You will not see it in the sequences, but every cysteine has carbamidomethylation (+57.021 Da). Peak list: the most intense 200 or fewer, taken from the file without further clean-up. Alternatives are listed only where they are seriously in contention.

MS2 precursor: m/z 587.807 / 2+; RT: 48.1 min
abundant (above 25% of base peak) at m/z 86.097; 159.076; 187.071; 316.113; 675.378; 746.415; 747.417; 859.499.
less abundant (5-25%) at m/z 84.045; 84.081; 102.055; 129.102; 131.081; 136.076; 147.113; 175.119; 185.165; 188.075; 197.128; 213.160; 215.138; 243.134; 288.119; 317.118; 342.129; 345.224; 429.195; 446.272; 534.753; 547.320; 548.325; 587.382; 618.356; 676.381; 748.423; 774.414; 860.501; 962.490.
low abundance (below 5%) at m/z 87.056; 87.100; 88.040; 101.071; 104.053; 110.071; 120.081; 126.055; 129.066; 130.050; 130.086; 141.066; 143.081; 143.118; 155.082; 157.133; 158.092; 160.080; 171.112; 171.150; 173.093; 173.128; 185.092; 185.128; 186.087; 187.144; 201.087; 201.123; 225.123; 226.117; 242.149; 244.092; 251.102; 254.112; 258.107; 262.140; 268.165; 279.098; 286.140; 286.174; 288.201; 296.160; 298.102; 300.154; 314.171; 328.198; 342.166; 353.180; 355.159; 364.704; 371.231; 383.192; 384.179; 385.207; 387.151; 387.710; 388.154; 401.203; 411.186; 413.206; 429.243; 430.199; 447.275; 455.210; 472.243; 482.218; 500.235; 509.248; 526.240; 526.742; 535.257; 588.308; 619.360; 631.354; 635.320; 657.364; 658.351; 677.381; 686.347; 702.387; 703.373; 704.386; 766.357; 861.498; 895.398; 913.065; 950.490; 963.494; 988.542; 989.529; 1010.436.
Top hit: DAELAGATTGLR
Probability: 99%
Mods: none
Monoisotopic mass: 1173.5990 Da
Matched intensity: 78%
Backbone bonds with an ion: 10 of 11
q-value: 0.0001
Stretches of unproven order: D1-A2
Fragment ions:
ion	m/z
E-H2O immonium	84.05
L/I immonium	86.10
L/I immonium isotope	87.10
a1	88.04
AG-CO internal	101.07
E immonium	102.06
AG internal	129.07
GL-CO internal	143.12
AT-H2O internal	155.08
LA-CO internal	157.13
y1-NH3	158.09
a2	159.08
a2 isotope	160.08
GL internal	171.11
AT internal	173.09
y1	175.12
LA internal	185.13
b2	187.07
b2 isotope	188.08
AE internal	201.09
EL-CO internal	215.14
EL-H2O internal	225.12
LAG internal	242.15
EL internal	243.13
a3	288.12
y2	288.20
AEL-H2O internal	296.16
b3-H2O	298.10
AEL internal	314.17
b3	316.11
b3 isotope	317.12
y3-NH3	328.20
y3	345.22
y8-H2O 2+	364.70
AELA internal	385.21
a4	401.20
b4-H2O	411.19
b4	429.20
y4-NH3	429.24
b4 isotope	430.20
y4	446.27
y4 isotope	447.28
a5	472.24
b5	500.24
y5	547.32
y5 isotope	548.33
y6	618.36
y6 isotope	619.36
y7-H2O	657.36
y7-NH3	658.35
y7	675.38
y7 isotope	676.38
y7 2nd isotope	677.38
y8	746.42
y8 isotope	747.42
y8 2nd isotope	748.42
y9	859.50
y9 isotope	860.50
y9 2nd isotope	861.50
y10	988.54

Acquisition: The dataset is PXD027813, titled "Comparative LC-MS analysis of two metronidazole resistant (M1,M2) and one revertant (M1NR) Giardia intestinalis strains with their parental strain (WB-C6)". Source organism: Giardia lamblia ATCC 50803. The digesting enzyme was trypsin. Acquisition details: instrument Q Exactive Plus, fragmentation HCD.